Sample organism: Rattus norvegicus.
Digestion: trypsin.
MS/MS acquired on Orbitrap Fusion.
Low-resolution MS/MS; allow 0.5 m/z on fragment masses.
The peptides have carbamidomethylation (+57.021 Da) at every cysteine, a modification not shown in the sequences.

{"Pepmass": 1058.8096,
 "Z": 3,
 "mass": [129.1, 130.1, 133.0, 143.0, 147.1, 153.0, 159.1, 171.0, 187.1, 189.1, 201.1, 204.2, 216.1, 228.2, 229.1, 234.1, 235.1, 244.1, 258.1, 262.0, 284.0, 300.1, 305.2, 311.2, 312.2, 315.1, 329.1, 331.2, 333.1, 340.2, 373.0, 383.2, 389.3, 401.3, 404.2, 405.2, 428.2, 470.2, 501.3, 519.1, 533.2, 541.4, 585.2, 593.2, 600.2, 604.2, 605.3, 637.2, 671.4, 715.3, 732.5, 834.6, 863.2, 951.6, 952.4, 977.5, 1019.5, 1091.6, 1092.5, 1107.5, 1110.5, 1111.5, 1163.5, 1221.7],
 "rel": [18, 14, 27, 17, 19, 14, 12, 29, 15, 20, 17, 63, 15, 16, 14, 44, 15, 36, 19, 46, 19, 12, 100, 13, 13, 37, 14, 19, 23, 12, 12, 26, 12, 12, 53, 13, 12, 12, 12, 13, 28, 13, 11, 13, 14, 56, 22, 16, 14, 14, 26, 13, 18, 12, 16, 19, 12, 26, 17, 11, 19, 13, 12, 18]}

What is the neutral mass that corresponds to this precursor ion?
That works out to 3173.407 Da: (m/z − 1.00728) × 3.

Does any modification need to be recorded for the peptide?
No, nothing to report.

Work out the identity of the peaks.
147.1 (y1); 204.2 (y2); 305.2 (y3); 404.2 (y4); 533.2 (y5); 604.2 (y6); 977.5 (y9); 1091.6 (y10); 262.0 (b2); 333.1 (b3); 519.1 (b5); 129.1 (y1-H2O); 244.1 (b2-H2O); 315.1 (b3-H2O); 133.0 (a1); 234.1 (a2); 159.1 (immonium W); 405.2 (y4 isotope); 605.3 (y6 isotope); 1092.5 (y10 isotope)

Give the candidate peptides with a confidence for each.
CTAGEILSHPWVSDDASQENNMQAEVTGK
Estimated probability: 0.99
Runners-up: none

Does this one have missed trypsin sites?
Zero.

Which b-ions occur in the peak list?
b2, b3 and b5.

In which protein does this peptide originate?
Serine/threonine-protein kinase DCLK2 (Dclk2, Q5MPA9), residues 655 to 683 (shared; other genes: 1).

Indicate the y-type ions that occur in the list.
y1, y2, y3, y4, y5, y6, y9 and y10.